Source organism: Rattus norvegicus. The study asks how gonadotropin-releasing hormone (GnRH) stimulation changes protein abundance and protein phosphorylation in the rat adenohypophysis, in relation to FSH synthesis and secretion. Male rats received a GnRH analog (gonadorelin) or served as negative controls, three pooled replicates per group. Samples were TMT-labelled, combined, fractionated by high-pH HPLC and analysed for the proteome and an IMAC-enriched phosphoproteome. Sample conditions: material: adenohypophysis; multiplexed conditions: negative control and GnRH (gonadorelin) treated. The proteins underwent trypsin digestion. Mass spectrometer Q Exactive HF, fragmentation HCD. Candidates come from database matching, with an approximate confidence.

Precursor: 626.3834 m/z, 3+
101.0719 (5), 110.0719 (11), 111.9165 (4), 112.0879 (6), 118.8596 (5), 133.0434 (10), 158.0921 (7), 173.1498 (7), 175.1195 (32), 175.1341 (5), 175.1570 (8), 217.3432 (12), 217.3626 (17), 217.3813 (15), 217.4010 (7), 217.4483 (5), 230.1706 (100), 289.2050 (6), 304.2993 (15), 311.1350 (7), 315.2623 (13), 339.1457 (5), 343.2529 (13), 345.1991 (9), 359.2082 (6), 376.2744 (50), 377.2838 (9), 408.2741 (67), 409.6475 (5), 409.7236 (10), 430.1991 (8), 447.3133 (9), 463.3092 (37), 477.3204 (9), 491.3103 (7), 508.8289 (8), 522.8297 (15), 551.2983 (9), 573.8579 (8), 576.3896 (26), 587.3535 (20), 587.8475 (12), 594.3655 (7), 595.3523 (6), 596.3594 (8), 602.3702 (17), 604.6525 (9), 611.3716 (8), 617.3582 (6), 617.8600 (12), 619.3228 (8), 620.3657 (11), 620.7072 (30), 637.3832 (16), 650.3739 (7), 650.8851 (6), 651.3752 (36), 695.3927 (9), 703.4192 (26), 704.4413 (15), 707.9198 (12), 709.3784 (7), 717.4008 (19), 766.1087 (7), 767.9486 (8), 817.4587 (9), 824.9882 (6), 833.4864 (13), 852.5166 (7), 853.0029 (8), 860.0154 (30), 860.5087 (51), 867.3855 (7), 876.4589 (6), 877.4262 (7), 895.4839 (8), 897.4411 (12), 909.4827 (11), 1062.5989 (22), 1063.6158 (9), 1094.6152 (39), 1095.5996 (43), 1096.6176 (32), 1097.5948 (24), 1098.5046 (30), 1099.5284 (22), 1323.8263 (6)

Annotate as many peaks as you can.
376.2744,y1 +K[TMT6plex]
463.3092,y2 +S
576.3896,y3 +L
704.4413,y4 +Q
833.4864,y5 +E
1062.5989,y7 +TQ
767.9486,y9++ +K[TMT6plex]D
343.2529,b1 +[TMT6plex]-L
408.2741,b3++ +K[TMT6plex]D
522.8297,b5++ +TQ
587.3535,b6++ +E
651.3752,b7++ +Q
707.9198,b8++ +L
315.2623,a1
620.7072,p-NH3+++
101.0719,immonium Q
230.1706,whole tag

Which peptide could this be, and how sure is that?
[TMT6plex]-LK[TMT6plex]DTQEQLSK[TMT6plex] (near certain, 99%)

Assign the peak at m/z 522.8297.
mz=522.8297; ion=b5++; description=the first 5 residues (LKDTQ), charge 2+